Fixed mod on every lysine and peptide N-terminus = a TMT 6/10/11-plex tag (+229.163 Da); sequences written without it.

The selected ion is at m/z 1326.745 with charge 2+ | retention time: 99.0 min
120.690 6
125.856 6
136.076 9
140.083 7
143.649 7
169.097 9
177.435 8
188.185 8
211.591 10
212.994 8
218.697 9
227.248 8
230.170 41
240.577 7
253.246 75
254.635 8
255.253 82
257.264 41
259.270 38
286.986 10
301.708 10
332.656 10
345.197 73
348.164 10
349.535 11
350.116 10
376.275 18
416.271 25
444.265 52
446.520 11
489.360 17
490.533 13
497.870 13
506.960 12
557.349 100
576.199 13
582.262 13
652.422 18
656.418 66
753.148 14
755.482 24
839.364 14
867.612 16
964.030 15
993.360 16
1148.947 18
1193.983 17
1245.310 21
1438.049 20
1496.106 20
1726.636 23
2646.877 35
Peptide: DVLVVVDTEDYPALLEYLK
Estimated confidence: 90%
PTMs: only the fixed ones | Formula: C118[13C]8H200N22[15N]2O37 | Monoisotopic mass: 2651.4715 Da | Bond coverage: 8 of 18 | Order not fixed by the main ion series: V6-E16
Ions assigned:
imm(Y): 136.076
intact tag: 230.170
b1: 345.197
y1: 376.275
a2: 416.271
b2: 444.265
y2: 489.360
b3: 557.349
y3: 652.422
b4: 656.418
b5: 755.482

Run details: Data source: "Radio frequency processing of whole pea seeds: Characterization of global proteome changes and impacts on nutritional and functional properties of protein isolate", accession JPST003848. The material is from Lathyrus oleraceus subsp. oleraceus. Experimental condition: material: seed protein isolate. The proteins underwent trypsin digestion. Analysis was carried out on Q Exactive.